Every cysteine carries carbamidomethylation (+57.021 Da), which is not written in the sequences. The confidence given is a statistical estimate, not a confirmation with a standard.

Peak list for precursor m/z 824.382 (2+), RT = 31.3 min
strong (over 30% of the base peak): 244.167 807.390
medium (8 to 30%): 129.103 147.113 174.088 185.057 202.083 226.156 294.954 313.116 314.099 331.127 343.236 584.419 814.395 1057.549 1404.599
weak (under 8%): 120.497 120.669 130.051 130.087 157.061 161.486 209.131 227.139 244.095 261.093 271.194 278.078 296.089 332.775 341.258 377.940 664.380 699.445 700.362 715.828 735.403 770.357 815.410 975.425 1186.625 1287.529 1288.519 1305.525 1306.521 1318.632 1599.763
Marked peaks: 147.113: y1 +K, 244.167: y2 +P, 343.236: y3 +V, 584.419: y5 +KI, 699.445: y6 +D, 1057.549: y9 +NEN(+0.98), 202.083: b2 +NS, 331.127: b3 +E, 1305.525: b11, 1404.599: b12 +V, 129.103: y1-H2O, 130.087: y1-NH3, 226.156: y2-H2O, 227.139: y2-NH3, 185.057: b2-NH3, 313.116: b3-H2O, 314.099: b3-NH3, 1287.529: b11-H2O, 1288.519: b11-NH3, 174.088: a2, 244.095: int. EN, 261.093: int. EM, 341.258: int. KIV, 1306.521: b11 isotope
Proposed peptides:
1. NSEMENEN(+0.98)DKIVPK	likely
2. NSEMEN(+0.98)ENDKIVPK	long shot
Source protein: DCC-interacting protein 13-beta (APPL2, Q8NEU8)
Taxon: Homo sapiens

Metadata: This sample is of Homo sapiens origin. Cleavage enzyme: trypsin. How were the ions fragmented? By HCD.